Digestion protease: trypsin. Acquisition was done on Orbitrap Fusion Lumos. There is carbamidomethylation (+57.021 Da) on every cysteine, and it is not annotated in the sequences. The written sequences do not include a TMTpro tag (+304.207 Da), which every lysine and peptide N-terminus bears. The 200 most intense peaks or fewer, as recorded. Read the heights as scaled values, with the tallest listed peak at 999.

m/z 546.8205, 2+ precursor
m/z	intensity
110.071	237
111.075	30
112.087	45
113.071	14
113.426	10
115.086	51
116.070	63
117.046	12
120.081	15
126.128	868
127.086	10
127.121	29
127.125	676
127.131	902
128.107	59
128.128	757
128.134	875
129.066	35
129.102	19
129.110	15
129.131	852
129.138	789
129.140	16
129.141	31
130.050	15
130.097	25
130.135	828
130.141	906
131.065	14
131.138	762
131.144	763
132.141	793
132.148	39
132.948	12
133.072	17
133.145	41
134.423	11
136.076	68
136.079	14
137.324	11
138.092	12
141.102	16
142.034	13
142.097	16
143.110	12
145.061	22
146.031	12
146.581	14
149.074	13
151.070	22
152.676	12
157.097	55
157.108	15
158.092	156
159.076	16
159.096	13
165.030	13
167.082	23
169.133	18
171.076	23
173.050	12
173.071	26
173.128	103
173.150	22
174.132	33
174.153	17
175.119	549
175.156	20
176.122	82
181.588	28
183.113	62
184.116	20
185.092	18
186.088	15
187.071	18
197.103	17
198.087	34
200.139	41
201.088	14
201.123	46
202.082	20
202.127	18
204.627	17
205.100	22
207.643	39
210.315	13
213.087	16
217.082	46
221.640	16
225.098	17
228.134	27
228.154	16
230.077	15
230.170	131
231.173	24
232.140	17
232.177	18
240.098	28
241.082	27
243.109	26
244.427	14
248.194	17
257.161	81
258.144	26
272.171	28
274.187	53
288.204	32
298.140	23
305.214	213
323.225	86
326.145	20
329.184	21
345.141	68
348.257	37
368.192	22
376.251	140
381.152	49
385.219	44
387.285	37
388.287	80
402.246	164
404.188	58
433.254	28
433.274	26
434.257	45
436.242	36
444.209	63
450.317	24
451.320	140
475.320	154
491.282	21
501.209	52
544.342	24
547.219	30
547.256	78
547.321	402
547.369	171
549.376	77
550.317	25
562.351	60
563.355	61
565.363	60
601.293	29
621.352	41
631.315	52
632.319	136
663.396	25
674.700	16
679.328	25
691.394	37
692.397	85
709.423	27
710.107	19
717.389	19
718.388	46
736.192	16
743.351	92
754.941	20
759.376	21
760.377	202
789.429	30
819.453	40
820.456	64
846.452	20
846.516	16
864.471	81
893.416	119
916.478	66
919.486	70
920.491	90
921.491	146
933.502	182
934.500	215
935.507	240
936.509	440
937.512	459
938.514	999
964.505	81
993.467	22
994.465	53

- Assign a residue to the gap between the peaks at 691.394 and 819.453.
  The gap amounts to 128.059; the matching residue is glutamine (Q) at residue mass 128.059.

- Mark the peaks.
  - y1+, 175.119
- y2+, 274.187
- y3+, 402.246
- y6+, 717.389
- b1+, 376.251
- b2+, 475.320
- b3+, 562.351
- b4+, 691.394
- b5+, 819.453
- y1-H2O+, 157.108
- y1-NH3+, 158.092
- y2-NH3+, 257.161
- y3-NH3+, 385.219
- y5-NH3+, 601.293
- b3-H2O+, 544.342
- a1+, 348.257
- a4+, 663.396
- imm(R-NH3), 112.087
- cleaved tag, 305.214
- reporter ion, 126.128
- reporter ion, 127.121
- reporter ion, 127.125
- reporter ion, 127.131
- reporter ion, 128.128
- reporter ion, 128.134
- reporter ion, 129.131
- reporter ion, 129.138
- reporter ion, 129.140
- reporter ion, 129.141
- reporter ion, 130.135
- reporter ion, 130.141
- reporter ion, 131.138
- reporter ion, 131.144
- reporter ion, 132.141
- reporter ion, 132.148
- reporter ion, 133.145
- y1-NH3+ M+1, 159.096
- y1+ M+1, 176.122

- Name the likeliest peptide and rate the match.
  AVSEQVR (very high, 98%)

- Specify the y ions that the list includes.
  y1, y2, y3 and y6.

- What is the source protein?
  NF-kappa-B essential modulator (Ikbkg, O88522), residues 176 to 182.